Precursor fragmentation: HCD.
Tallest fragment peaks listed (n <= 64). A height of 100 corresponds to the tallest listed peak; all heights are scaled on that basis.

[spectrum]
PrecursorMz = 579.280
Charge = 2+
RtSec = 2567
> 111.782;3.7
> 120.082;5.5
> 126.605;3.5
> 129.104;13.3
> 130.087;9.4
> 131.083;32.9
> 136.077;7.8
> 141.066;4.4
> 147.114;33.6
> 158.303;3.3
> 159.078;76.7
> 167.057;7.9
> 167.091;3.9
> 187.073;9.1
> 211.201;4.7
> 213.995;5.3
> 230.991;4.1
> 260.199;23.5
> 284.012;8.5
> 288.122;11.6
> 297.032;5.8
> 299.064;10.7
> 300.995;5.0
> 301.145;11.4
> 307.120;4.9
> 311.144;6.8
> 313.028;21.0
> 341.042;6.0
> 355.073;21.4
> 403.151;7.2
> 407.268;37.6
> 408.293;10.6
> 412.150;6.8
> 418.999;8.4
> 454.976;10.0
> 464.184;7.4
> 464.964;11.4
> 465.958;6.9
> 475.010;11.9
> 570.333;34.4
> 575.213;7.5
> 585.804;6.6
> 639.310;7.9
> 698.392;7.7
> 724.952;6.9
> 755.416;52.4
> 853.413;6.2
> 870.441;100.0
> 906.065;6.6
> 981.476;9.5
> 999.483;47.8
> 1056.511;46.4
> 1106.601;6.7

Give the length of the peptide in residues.
A total of 10 residues.

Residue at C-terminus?
K (lysine).

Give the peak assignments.
147.114 y1 +K
260.199 y2 +L
407.268 y3 +F
570.333 y4 +Y
698.392 y5 +Q
755.416 y6 +G
870.441 y7 +D
999.483 y8 +E
1056.511 y9 +G
159.078 b2 +TG
288.122 b3 +E
403.151 b4 +D
129.104 y1-H2O
130.087 y1-NH3
853.413 y7-NH3
981.476 y8-H2O
141.066 b2-H2O
131.083 a2
187.073 int GE
311.144 int YF
464.184 int DGQY
120.082 immonium F
136.077 immonium Y

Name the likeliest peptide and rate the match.
TGEDGQYFLK
Probability correct: 99%
Other contenders: none close

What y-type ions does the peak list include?
y1, y2, y3, y4, y5, y6, y7, y8 and y9.

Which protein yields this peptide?
RNA-binding protein Nova-1 (NOVA1, P51513), residues 44 to 53.

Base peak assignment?
The peak at m/z 870.441 is the ion y7, which here means the last 7 residues (DGQYFLK), charge 1+.

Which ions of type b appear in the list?
b2, b3 and b4.